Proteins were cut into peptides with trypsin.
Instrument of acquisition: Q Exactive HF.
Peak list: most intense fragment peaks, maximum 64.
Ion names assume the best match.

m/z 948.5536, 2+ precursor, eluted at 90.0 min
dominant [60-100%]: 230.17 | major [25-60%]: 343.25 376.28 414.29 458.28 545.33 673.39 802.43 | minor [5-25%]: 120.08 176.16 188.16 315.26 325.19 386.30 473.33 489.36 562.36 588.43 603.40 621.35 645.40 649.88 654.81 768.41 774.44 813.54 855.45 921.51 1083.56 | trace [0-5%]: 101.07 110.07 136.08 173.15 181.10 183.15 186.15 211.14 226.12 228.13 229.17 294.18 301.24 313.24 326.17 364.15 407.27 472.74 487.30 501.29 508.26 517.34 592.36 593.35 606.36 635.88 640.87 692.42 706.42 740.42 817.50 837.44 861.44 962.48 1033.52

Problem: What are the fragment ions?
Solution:
230.17: intact tag
376.28: y1
343.25: b1
458.28: b2
315.26: a1
813.54: y5
489.36: y2
120.08: immonium F
1083.56: b7
621.35: b3
603.40: y3
325.19: int PLN
768.41: b4
855.45: b5
593.35: a3
740.42: a4
837.44: b5-H2O
136.08: immonium Y
326.17: int LDP

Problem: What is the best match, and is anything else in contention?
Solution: [TMT6plex]-IDYFSLDPLNIK[TMT6plex]
Certainty: secure, 99%
Other candidates: none

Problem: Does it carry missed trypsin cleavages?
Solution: The peptide contains none.